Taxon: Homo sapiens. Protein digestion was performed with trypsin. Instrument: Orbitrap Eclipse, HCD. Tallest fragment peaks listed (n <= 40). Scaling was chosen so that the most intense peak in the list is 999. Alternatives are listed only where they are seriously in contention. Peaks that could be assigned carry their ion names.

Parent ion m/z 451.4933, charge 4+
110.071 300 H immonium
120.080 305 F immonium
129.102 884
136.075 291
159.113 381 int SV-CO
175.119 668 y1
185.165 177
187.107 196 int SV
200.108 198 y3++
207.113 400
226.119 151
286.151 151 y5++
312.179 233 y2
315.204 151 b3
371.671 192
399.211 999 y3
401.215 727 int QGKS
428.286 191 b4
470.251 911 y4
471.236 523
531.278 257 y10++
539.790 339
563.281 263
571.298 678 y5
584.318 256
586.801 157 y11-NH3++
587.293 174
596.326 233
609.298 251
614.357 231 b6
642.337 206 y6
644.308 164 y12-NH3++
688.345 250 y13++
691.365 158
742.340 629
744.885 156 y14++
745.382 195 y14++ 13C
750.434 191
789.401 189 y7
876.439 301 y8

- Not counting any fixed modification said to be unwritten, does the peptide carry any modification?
  No, there is none to report.

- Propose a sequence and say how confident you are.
  KSVLADQGKSFATASHR (almost certain, 99%)

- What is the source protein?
  Bcl-2-associated transcription factor 1 (BCLAF1, Q9NYF8), residues 413 to 429.

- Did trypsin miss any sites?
  The sequence shows 2: after K1 and K9.

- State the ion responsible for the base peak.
  The ion observed at m/z 399.211 is y3. It represents the last 3 residues (SHR), charge 1+.

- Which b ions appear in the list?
  b3, b4 and b6.